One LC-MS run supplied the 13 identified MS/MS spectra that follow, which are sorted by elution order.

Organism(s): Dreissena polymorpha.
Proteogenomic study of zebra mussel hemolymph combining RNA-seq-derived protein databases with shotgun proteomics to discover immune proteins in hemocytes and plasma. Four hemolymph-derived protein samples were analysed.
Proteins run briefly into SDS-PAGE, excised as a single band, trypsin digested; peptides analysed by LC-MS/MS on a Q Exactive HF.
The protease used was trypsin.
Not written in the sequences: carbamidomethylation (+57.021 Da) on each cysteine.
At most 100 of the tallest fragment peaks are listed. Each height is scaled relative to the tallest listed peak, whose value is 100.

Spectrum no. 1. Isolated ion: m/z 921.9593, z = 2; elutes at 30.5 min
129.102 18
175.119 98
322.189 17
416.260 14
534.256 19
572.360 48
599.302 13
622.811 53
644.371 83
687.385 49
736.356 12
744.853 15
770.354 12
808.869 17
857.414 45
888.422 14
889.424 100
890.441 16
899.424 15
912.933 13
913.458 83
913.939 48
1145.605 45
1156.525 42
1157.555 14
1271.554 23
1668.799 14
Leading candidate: LIENEHYAADDVAARR [90%]
Elemental formula: C78H123N25O27; Explained intensity: 50%
Ions assigned:
m/z 175.119: y1
m/z 572.360: y5
m/z 599.302: b5
m/z 622.811: y11^2
m/z 687.385: y6
m/z 736.356: b6
m/z 808.869: y14^2
m/z 899.424: b7
m/z 913.458: prec-NH3^2
m/z 1156.525: b10
m/z 1271.554: b11
m/z 1668.799: b15

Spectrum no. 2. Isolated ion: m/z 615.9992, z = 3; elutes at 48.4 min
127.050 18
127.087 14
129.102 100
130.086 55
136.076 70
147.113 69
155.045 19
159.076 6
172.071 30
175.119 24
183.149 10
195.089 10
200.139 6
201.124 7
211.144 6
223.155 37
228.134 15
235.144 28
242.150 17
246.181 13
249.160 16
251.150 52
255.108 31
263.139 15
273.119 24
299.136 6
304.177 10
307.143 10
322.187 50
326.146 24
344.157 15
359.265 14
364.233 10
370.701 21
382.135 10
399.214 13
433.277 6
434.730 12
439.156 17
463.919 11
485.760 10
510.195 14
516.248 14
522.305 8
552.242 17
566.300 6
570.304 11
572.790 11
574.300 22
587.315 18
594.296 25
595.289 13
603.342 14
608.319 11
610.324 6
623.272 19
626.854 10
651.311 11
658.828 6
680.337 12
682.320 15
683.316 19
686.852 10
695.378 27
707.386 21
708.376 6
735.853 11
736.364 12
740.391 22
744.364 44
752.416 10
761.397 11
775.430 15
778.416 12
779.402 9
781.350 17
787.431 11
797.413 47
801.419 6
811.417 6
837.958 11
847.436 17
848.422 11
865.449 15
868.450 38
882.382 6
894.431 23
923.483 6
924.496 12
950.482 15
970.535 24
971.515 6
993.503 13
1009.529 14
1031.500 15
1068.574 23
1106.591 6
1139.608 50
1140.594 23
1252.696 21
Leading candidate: GNTALHIASLAGHEDIVK [99%]
Elemental formula: C80H132N24O26; Explained intensity: 62%
Ions assigned:
m/z 129.102: y1-H2O
m/z 130.086: y1-NH3
m/z 147.113: y1
m/z 155.045: b2-NH3
m/z 159.076: int. AS
m/z 172.071: b2
m/z 195.089: int. GH
m/z 201.124: int. SL
m/z 223.155: int. LH-CO
m/z 242.150: int. LAG
m/z 246.181: y2
m/z 251.150: int. LH
m/z 255.108: b3-H2O
m/z 273.119: b3
m/z 322.187: int. ALH
m/z 326.146: b4-H2O
m/z 344.157: b4
m/z 359.265: y3
m/z 364.233: int. LHI
m/z 370.701: y6^2
m/z 382.135: int. HED
m/z 399.214: y7^2
m/z 434.730: y8^2
m/z 439.156: int. GHED
m/z 566.300: a6
m/z 570.304: y11^2
m/z 594.296: b6
m/z 603.342: y5
m/z 610.324: prec-NH3^3
m/z 626.854: y12^2
m/z 686.852: b14^2
m/z 695.378: y13^2
m/z 707.386: b7
m/z 735.853: b15-NH3^2
m/z 740.391: y6
m/z 744.364: b15^2
m/z 761.397: b8-NH3
m/z 778.416: b8
m/z 779.402: y7-H2O
m/z 787.431: y15^2
m/z 797.413: y7
m/z 837.958: y16^2
m/z 847.436: b9-H2O
m/z 848.422: b9-NH3
m/z 865.449: b9
m/z 868.450: y8
m/z 1068.574: y10
m/z 1106.591: b12
m/z 1139.608: y11
m/z 1252.696: y12

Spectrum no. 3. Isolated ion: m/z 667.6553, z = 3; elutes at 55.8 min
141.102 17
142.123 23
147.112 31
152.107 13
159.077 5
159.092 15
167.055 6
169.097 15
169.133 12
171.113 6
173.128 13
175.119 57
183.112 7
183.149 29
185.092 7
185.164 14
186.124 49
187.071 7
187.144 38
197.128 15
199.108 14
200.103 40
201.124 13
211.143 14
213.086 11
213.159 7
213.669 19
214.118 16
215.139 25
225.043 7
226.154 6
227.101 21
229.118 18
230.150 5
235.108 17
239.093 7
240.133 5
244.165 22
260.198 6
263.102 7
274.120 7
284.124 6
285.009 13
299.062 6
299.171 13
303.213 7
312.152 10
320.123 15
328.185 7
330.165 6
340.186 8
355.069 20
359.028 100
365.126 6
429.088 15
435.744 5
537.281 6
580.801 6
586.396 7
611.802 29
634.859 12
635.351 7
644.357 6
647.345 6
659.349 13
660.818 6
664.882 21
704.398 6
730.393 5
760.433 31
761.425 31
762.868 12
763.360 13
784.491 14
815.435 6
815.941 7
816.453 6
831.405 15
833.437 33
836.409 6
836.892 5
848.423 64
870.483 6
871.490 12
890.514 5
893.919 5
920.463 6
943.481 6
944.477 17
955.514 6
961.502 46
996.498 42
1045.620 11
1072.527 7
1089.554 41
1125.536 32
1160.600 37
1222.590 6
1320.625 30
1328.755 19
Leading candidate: LTDFGFCAQLSNEQSKR [99%]
Elemental formula: C85H133N25O29S; Explained intensity: 30%
Ions assigned:
m/z 175.119: y1
m/z 187.144: a2
m/z 197.128: b2-H2O
m/z 215.139: b2
m/z 303.213: y2
m/z 312.152: b3-H2O
m/z 320.123: int. DFG
m/z 330.165: b3
m/z 365.126: int. GFC
m/z 580.801: y10^2
m/z 647.345: y5
m/z 660.818: y11^2
m/z 762.868: y13^2
m/z 831.405: y7-NH3
m/z 836.409: y14^2
m/z 848.423: y7
m/z 893.919: y15^2
m/z 943.481: y8-H2O
m/z 944.477: y8-NH3
m/z 961.502: y8
m/z 1072.527: y9-NH3
m/z 1089.554: y9
m/z 1160.600: y10
m/z 1320.625: y11

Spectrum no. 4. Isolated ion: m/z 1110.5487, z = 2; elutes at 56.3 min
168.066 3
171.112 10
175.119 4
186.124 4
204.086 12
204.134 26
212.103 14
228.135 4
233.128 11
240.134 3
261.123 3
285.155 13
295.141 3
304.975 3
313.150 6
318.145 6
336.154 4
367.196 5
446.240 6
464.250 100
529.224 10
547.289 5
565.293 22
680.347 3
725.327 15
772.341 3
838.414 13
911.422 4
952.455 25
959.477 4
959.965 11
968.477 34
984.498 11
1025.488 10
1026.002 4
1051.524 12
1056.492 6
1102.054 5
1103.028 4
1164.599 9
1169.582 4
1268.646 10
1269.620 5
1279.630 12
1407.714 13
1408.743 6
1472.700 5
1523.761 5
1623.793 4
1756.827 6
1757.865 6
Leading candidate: GLNPNTTDKDLVNLCTPYGK [99%]
Elemental formula: C95H154N26O33S; Explained intensity: 84%
Ions assigned:
m/z 171.112: b2
m/z 186.124: y2-H2O
m/z 204.134: y2
m/z 212.103: int. NP
m/z 228.135: int. LN
m/z 233.128: int. PY-CO
m/z 261.123: int. PY
m/z 285.155: b3
m/z 295.141: int. PNT-H2O
m/z 313.150: int. PNT
m/z 318.145: int. PYG
m/z 367.196: y3
m/z 446.240: y4-H2O
m/z 464.250: y4
m/z 529.224: int. PNTTD
m/z 547.289: y5-H2O
m/z 565.293: y5
m/z 725.327: y6
m/z 838.414: y7
m/z 911.422: y16-NH3^2
m/z 952.455: y8
m/z 959.477: y17-H2O^2
m/z 959.965: y17-NH3^2
m/z 968.477: y17^2
m/z 1025.488: y18^2
m/z 1051.524: y9
m/z 1056.492: b10
m/z 1164.599: y10
m/z 1169.582: b11
m/z 1268.646: b12
m/z 1279.630: y11
m/z 1407.714: y12
m/z 1623.793: y14
m/z 1756.827: b16

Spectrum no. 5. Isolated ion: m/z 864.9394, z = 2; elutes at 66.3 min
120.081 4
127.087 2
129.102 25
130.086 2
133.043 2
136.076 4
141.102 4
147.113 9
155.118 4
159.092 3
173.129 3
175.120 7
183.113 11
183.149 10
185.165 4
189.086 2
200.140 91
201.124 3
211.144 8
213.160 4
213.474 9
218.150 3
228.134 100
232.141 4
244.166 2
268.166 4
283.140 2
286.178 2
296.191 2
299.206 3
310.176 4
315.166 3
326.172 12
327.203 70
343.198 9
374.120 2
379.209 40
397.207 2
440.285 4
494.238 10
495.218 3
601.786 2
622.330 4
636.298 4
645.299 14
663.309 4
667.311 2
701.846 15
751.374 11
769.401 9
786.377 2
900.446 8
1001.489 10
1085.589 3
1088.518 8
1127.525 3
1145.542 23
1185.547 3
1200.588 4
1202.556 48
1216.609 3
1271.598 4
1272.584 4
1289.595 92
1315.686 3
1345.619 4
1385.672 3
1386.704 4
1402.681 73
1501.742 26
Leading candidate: NIVLSGGSTMFKDFGR [99%]
Elemental formula: C76H121N21O23S; Explained intensity: 82%
Ions assigned:
m/z 120.081: imm F
m/z 173.129: int. LS-CO
m/z 175.120: y1
m/z 183.113: int. LS-H2O
m/z 185.165: int. IV-CO
m/z 189.086: int. ST
m/z 200.140: a2
m/z 201.124: int. LS
m/z 213.160: int. IV
m/z 228.134: b2
m/z 232.141: y2
m/z 299.206: a3
m/z 310.176: b3-NH3
m/z 315.166: int. LSGG
m/z 327.203: b3
m/z 379.209: y3
m/z 440.285: b4
m/z 494.238: y4
m/z 601.786: y11^2
m/z 622.330: y5
m/z 636.298: y12-H2O^2
m/z 645.299: y12^2
m/z 701.846: y13^2
m/z 751.374: y14^2
m/z 769.401: y6
m/z 900.446: y7
m/z 1001.489: y8
m/z 1088.518: y9
m/z 1127.525: y10-H2O
m/z 1145.542: y10
m/z 1185.547: y11-NH3
m/z 1202.556: y11
m/z 1271.598: y12-H2O
m/z 1289.595: y12
m/z 1402.681: y13
m/z 1501.742: y14

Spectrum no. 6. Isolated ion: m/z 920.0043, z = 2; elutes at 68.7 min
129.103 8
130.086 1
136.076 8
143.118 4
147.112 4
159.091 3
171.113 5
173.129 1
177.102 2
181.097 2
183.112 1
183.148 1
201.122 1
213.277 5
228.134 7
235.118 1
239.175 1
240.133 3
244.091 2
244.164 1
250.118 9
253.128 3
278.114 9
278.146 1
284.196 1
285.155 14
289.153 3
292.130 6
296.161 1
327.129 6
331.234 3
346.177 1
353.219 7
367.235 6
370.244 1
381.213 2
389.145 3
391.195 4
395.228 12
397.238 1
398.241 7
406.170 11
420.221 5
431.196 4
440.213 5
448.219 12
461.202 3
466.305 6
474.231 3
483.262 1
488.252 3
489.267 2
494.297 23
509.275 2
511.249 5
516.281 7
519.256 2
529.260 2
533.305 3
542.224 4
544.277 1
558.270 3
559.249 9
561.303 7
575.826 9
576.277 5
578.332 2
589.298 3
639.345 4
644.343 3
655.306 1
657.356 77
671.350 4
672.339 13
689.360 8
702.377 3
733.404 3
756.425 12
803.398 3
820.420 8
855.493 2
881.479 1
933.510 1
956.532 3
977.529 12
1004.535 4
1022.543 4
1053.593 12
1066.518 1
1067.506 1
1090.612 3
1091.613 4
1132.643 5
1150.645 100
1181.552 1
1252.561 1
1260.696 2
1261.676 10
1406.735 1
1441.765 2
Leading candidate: IGINYQPPTVVPGGDLAK [99%]
Elemental formula: C84H135N21O25; Explained intensity: 72%
Ions assigned:
m/z 129.103: y1-H2O
m/z 130.086: y1-NH3
m/z 136.076: imm Y
m/z 143.118: a2
m/z 147.112: y1
m/z 171.113: b2
m/z 201.122: y2-NH3
m/z 228.134: int. IN
m/z 250.118: int. NY-CO
m/z 278.114: int. NY
m/z 284.196: b3
m/z 285.155: int. GIN
m/z 292.130: int. YQ
m/z 296.161: int. PPT
m/z 327.129: int. PGGD
m/z 331.234: y3
m/z 353.219: int. VVPG
m/z 370.244: a4
m/z 381.213: b4-NH3
m/z 391.195: int. INY
m/z 395.228: int. PPTV
m/z 398.241: b4
m/z 406.170: int. NYQ
m/z 440.213: int. PGGDL
m/z 448.219: int. GINY
m/z 494.297: int. PPTVV
m/z 511.249: int. PGGDLA
m/z 519.256: int. INYQ
m/z 533.305: a5
m/z 544.277: b5-NH3
m/z 561.303: b5
m/z 575.826: y12^2
m/z 639.345: y7-H2O
m/z 657.356: y7
m/z 671.350: b6-H2O
m/z 672.339: b6-NH3
m/z 689.360: b6
m/z 756.425: y8
m/z 855.493: y9
m/z 956.532: y10
m/z 1053.593: y11
m/z 1132.643: y12-H2O
m/z 1150.645: y12
m/z 1260.696: y13-H2O
m/z 1441.765: y14

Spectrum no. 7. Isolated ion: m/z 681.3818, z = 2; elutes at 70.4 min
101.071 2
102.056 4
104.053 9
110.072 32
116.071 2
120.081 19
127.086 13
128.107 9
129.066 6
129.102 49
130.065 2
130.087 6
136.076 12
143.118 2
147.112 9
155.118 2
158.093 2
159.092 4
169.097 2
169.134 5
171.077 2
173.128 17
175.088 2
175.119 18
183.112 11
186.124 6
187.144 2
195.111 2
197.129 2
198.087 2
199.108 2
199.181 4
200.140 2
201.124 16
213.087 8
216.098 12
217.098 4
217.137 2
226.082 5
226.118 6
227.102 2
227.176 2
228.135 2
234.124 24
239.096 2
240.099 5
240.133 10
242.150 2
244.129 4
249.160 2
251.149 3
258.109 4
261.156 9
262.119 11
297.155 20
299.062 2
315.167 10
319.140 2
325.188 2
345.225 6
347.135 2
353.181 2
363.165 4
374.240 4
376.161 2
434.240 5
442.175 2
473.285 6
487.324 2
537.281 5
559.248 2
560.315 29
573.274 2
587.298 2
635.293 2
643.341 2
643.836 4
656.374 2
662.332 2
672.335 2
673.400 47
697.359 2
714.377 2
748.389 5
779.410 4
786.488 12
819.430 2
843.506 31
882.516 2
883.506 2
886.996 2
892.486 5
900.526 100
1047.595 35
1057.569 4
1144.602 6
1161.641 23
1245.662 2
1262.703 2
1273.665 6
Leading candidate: VTNFGGILSQGLR [99%]
Elemental formula: C60H100N18O18; Explained intensity: 60%
Ions assigned:
m/z 101.071: imm Q
m/z 120.081: imm F
m/z 158.093: y1-NH3
m/z 173.128: a2
m/z 175.119: y1
m/z 183.112: b2-H2O
m/z 198.087: int. TN-H2O
m/z 199.181: int. IL-CO
m/z 201.124: b2
m/z 216.098: int. TN
m/z 227.176: int. IL
m/z 228.135: int. GGI
m/z 234.124: int. NF-CO
m/z 262.119: int. NF
m/z 297.155: b3-H2O
m/z 315.167: b3
m/z 319.140: int. NFG
m/z 345.225: y3
m/z 363.165: int. TNF
m/z 376.161: int. NFGG
m/z 473.285: y4
m/z 559.248: b6-NH3
m/z 560.315: y5
m/z 656.374: y6-NH3
m/z 672.335: b7-NH3
m/z 673.400: y6
m/z 786.488: y7
m/z 843.506: y8
m/z 882.516: y9-H2O
m/z 883.506: y9-NH3
m/z 900.526: y9
m/z 1047.595: y10
m/z 1144.602: y11-NH3
m/z 1161.641: y11
m/z 1245.662: y12-NH3

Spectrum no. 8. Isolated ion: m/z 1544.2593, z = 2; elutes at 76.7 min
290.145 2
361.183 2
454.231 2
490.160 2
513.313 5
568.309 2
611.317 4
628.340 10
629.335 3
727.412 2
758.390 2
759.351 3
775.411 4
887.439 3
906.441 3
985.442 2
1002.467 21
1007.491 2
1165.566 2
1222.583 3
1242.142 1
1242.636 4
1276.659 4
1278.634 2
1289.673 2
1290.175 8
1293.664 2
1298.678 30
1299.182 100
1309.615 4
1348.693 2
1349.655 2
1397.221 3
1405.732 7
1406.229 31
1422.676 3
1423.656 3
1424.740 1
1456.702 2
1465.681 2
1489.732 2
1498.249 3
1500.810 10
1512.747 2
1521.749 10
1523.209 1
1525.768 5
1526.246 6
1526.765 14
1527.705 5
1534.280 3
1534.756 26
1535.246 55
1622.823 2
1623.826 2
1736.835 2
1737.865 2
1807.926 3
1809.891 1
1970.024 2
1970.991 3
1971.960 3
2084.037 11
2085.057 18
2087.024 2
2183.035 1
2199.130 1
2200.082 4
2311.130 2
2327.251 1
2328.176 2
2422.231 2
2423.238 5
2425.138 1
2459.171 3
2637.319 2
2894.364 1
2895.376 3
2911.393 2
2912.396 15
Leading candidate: CDVDIRKDLYANTVLSGGSTM[Oxidation]FPGIADR [90%]
Elemental formula: C131H211N37O45S2; Explained intensity: 24%
Ions assigned:
m/z 290.145: y2
m/z 361.183: y3
m/z 454.231: int. PGIAD
m/z 490.160: b4
m/z 513.313: int. DIRK
m/z 611.317: y6-NH3
m/z 628.340: y6
m/z 758.390: y7-NH3
m/z 759.351: b6
m/z 775.411: y7
m/z 887.439: b7
m/z 985.442: b8-NH3
m/z 1002.467: b8
m/z 1349.655: b11
m/z 1535.246: prec-H2O^2
m/z 1809.891: y18
m/z 2183.035: y21-H2O
m/z 2311.130: y22-H2O
m/z 2895.376: b27-H2O

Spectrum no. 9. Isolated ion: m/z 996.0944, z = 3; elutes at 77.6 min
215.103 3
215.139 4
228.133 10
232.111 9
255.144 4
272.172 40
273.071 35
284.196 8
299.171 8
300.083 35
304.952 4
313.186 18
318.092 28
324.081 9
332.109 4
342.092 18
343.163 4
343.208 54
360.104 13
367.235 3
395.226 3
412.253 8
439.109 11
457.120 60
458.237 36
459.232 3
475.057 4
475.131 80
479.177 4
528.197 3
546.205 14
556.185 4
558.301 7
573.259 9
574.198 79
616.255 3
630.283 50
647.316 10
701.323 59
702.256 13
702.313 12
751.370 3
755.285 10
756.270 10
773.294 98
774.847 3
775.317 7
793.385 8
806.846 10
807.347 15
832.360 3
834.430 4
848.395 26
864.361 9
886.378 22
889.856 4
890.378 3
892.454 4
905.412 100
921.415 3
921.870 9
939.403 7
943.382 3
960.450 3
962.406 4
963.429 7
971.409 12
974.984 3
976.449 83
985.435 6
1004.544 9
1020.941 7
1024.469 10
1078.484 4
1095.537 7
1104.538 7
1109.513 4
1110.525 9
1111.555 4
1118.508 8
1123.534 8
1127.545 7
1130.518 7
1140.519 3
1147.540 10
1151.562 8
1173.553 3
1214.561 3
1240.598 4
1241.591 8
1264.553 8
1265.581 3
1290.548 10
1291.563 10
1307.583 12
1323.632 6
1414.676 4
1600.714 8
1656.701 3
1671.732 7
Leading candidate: CDDSDVAALVVDNGSGM[Oxidation]CKAGFAGDDAPR [90%]
Elemental formula: C119H188N36O48S3; Explained intensity: 39%
Ions assigned:
m/z 255.144: y2-NH3
m/z 272.172: y2
m/z 284.196: int. ALV
m/z 300.083: int. DDS-H2O
m/z 318.092: int. DDS
m/z 343.208: y3
m/z 458.237: y4
m/z 573.259: y5
m/z 630.283: y6
m/z 701.323: y7
m/z 774.847: y16-CH4SO^2
m/z 806.846: y16^2
m/z 807.347: y16^2 M+1
m/z 848.395: y8
m/z 905.412: y9
m/z 962.406: y19-NH3^2
m/z 976.449: y10
m/z 1104.538: y11

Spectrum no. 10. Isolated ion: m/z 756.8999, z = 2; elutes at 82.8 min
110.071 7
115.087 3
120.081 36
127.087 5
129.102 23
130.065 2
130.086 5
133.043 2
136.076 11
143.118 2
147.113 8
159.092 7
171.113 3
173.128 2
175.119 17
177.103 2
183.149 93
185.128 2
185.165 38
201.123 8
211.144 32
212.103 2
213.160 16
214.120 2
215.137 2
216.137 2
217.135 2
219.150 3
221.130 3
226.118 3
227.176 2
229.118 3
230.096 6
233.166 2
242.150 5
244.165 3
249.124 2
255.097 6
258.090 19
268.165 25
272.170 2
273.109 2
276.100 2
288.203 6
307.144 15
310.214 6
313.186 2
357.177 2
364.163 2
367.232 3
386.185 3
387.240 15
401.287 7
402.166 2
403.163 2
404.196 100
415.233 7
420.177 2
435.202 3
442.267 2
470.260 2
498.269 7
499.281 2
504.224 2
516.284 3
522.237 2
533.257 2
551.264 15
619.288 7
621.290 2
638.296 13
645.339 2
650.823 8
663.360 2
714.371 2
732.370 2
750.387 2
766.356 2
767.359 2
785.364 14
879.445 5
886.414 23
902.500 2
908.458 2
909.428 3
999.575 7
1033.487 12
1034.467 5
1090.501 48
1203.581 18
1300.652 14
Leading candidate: VLPLGFTFSFPCK [99%]
Elemental formula: C74H109N15O17S; Explained intensity: 73%
Ions assigned:
m/z 120.081: imm F
m/z 129.102: y1-H2O
m/z 130.086: y1-NH3
m/z 133.043: imm C(cam)
m/z 143.118: int. LG-CO
m/z 147.113: y1
m/z 171.113: int. LG
m/z 183.149: int. LP-CO
m/z 185.165: a2
m/z 211.144: int. LP
m/z 213.160: b2
m/z 221.130: int. FT-CO
m/z 230.096: int. PC-CO
m/z 249.124: int. FT
m/z 258.090: int. PC
m/z 268.165: int. PLG
m/z 307.144: y2
m/z 310.214: b3
m/z 386.185: y3-H2O
m/z 404.196: y3
m/z 415.233: int. PLGF
m/z 516.284: int. PLGFT
m/z 533.257: y4-H2O
m/z 551.264: y4
m/z 638.296: y5
m/z 650.823: y11^2
m/z 767.359: y6-H2O
m/z 785.364: y6
m/z 886.414: y7
m/z 1033.487: y8
m/z 1090.501: y9
m/z 1203.581: y10

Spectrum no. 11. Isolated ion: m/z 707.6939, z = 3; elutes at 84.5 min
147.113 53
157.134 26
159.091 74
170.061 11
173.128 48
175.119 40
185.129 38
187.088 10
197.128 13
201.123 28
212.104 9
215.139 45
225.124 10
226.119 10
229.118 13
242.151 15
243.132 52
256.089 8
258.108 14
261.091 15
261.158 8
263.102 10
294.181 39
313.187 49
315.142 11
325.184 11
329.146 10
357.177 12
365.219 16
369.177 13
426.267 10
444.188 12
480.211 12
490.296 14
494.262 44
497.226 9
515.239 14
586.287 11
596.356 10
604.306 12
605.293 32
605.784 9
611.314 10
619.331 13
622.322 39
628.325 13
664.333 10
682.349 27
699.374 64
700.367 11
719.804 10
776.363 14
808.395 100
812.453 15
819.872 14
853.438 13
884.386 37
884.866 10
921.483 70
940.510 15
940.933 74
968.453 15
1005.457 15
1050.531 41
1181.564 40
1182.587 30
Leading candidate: LAQLDSAIQMELWQEAFK [99%]
Elemental formula: C96H149N23O29S; Explained intensity: 68%
Ions assigned:
m/z 147.113: y1
m/z 157.134: a2
m/z 159.091: imm W
m/z 185.129: b2
m/z 201.123: int. LD-CO
m/z 215.139: int. EL-CO
m/z 225.124: int. EL-H2O
m/z 229.118: int. LD
m/z 242.151: int. QL
m/z 243.132: int. EL
m/z 258.108: int. QE
m/z 261.091: int. ME
m/z 294.181: y2
m/z 313.187: b3
m/z 315.142: int. WQ
m/z 329.146: int. QEA
m/z 357.177: int. QLD
m/z 365.219: y3
m/z 426.267: b4
m/z 444.188: int. WQE
m/z 494.262: y4
m/z 604.306: y5-H2O
m/z 605.293: y5-NH3
m/z 622.322: y5
m/z 628.325: b6
m/z 682.349: b7-NH3
m/z 699.374: b7
m/z 808.395: y6
m/z 812.453: b8
m/z 921.483: y7
m/z 940.510: b9
m/z 1050.531: y8
m/z 1181.564: y9
m/z 1182.587: b11-H2O

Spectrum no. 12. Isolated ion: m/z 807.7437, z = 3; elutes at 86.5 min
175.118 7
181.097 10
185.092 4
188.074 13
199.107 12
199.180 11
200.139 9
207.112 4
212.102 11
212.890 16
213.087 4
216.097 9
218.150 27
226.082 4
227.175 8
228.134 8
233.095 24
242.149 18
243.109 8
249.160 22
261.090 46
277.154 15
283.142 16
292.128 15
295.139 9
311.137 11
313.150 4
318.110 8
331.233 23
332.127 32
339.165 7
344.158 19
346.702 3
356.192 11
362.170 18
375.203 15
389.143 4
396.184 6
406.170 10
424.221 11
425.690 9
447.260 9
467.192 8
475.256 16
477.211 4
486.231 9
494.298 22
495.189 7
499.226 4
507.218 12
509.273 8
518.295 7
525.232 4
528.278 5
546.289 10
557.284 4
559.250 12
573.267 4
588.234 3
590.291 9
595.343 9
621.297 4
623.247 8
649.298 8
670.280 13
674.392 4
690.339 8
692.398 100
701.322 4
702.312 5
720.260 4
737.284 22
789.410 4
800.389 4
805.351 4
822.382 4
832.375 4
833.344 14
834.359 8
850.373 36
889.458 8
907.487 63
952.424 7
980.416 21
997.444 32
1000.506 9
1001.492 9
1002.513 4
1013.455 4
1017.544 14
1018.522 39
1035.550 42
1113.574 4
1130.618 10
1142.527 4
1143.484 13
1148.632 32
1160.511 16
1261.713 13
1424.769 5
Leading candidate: MEAYQNLFYLLQTNPTYLAK [99%]
Elemental formula: C113H169N25O32S; Explained intensity: 79%
Ions assigned:
m/z 181.097: int. PT-H2O
m/z 199.107: int. PT
m/z 199.180: int. LL-CO
m/z 200.139: y2-H2O
m/z 212.102: int. NP
m/z 216.097: int. TN
m/z 218.150: y2
m/z 227.175: int. LL
m/z 228.134: int. NL
m/z 233.095: a2
m/z 242.149: int. LQ
m/z 243.109: int. QN
m/z 249.160: int. YL-CO
m/z 261.090: b2
m/z 277.154: int. YL
m/z 283.142: int. FY-CO
m/z 292.128: int. YQ
m/z 295.139: int. TNP-H2O
m/z 311.137: int. FY
m/z 313.150: int. TNP
m/z 331.233: y3
m/z 332.127: b3
m/z 344.158: int. QTN
m/z 346.702: y6^2
m/z 356.192: int. QNL
m/z 362.170: int. PTY
m/z 375.203: int. NLF
m/z 406.170: int. YQN
m/z 424.221: int. LFY
m/z 467.192: a4
m/z 475.256: int. PTYL
m/z 477.211: int. AYQN
m/z 494.298: y4
m/z 495.189: b4
m/z 509.273: y9-H2O^2
m/z 518.295: int. YLLQ
m/z 546.289: int. PTYLA
m/z 595.343: y5
m/z 623.247: b5
m/z 674.392: y6-H2O
m/z 692.398: y6
m/z 720.260: b6-NH3
m/z 737.284: b6
m/z 789.410: y7-NH3
m/z 822.382: a7
m/z 833.344: b7-NH3
m/z 850.373: b7
m/z 907.487: y8
m/z 980.416: b8-NH3
m/z 997.444: b8
m/z 1017.544: y9-H2O
m/z 1018.522: y9-NH3
m/z 1035.550: y9
m/z 1130.618: y10-H2O
m/z 1143.484: b9-NH3
m/z 1148.632: y10
m/z 1160.511: b9
m/z 1261.713: y11
m/z 1424.769: y12

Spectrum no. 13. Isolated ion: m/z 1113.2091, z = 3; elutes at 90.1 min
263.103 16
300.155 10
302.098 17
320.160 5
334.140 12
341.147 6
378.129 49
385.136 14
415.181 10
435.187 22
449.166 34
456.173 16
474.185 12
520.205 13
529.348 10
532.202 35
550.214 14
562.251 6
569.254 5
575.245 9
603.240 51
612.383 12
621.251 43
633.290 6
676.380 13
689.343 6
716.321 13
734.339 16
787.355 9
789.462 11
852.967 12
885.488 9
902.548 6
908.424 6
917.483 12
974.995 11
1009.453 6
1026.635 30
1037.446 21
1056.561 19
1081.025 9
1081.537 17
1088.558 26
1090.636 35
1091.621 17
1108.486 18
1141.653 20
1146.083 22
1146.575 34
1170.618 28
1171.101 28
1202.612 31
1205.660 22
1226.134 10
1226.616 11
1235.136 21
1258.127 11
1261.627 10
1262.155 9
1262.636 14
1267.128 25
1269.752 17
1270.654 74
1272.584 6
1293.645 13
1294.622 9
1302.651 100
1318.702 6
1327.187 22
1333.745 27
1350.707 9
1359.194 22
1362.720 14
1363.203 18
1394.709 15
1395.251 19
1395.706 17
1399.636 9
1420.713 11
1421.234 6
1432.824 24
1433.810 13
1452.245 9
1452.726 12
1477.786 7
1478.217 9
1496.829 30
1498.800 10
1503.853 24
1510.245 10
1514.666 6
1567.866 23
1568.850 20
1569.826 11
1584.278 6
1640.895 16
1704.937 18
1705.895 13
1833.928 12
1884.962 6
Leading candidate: TAFDDAIAELDNLDEHAYKDSTLIM[Oxidation]QLLR [99%]
Elemental formula: C145H229N37O51S; Explained intensity: 70%
Ions assigned:
m/z 263.103: int. FD
m/z 300.155: int. DAI
m/z 302.098: int. DDA
m/z 320.160: b3
m/z 334.140: int. AFD
m/z 378.129: int. FDD
m/z 415.181: int. DDAI
m/z 435.187: b4
m/z 449.166: int. AFDD
m/z 529.348: y4
m/z 532.202: b5-H2O
m/z 550.214: b5
m/z 603.240: b6-H2O
m/z 612.383: y5-CH4SO
m/z 621.251: b6
m/z 676.380: y5
m/z 716.321: b7-H2O
m/z 734.339: b7
m/z 787.355: b8-H2O
m/z 789.462: y6
m/z 852.967: y14^2
m/z 902.548: y7
m/z 917.483: y15^2
m/z 974.995: y16^2
m/z 1026.635: y9-CH4SO
m/z 1056.561: y18-CH4SO^2
m/z 1088.558: y18^2
m/z 1090.636: y9
m/z 1141.653: y10-CH4SO
m/z 1146.083: y19^2
m/z 1146.575: y19^2 M+1
m/z 1170.618: y20-CH4SO^2
m/z 1202.612: y20^2
m/z 1205.660: y10
m/z 1235.136: y21-CH4SO^2
m/z 1258.127: y21-H2O^2
m/z 1267.128: y21^2
m/z 1269.752: y11-CH4SO
m/z 1270.654: y22-CH4SO^2
m/z 1293.645: y22-H2O^2
m/z 1302.651: y22^2
m/z 1327.187: y23-CH4SO^2
m/z 1333.745: y11
m/z 1350.707: y23-NH3^2
m/z 1359.194: y23^2
m/z 1362.720: y24-CH4SO^2
m/z 1394.709: y24^2
m/z 1432.824: y12-CH4SO
m/z 1452.245: y25^2
m/z 1496.829: y12
m/z 1503.853: y13-CH4SO
m/z 1567.866: y13
m/z 1704.937: y14
m/z 1833.928: y15